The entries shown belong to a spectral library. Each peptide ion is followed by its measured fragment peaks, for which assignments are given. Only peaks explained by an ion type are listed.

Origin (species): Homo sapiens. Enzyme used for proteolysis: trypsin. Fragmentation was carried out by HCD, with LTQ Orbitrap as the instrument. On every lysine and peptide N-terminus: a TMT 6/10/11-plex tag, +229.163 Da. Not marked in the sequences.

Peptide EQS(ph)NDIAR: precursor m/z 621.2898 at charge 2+
```text
158.092=1 [y1-NH3]
175.119=9 [y1]
229.129=2 [y2-NH3]
230.171=6 [intact tag]
246.156=2 [y2]
331.218=1 [a1]
359.213=3 [b1]
359.240=13 [y3]
487.272=2 [b2]
556.294=3 [b3-H3PO4]
572.301=100 [prec-H3PO4^2+]
588.309=2 [y5]
612.285=2 [prec-H2O^2+]
785.362=10 [b5-H3PO4]
883.338=2 [b5]
898.445=2 [b6-H3PO4]
969.486=1 [b7-H3PO4]
```
Confidence in the match: 0.99

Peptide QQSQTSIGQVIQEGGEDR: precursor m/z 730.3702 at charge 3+
```text
101.071=19 [imm Q]
175.119=40 [y1]
244.093=16 [int(EGG)]
285.158=19 [int(GQV)]
290.146=27 [y2]
476.212=17 [y4]
486.288=38 [b2]
533.232=74 [y5]
573.321=25 [b3]
662.275=34 [y6]
701.378=39 [b4]
773.304=21 [y7-NH3]
790.329=73 [y7]
871.444=62 [b6-H2O]
889.456=38 [b6]
903.417=100 [y8]
1002.494=21 [y9]
1059.564=20 [b8]
```
Confidence in the match: 0.99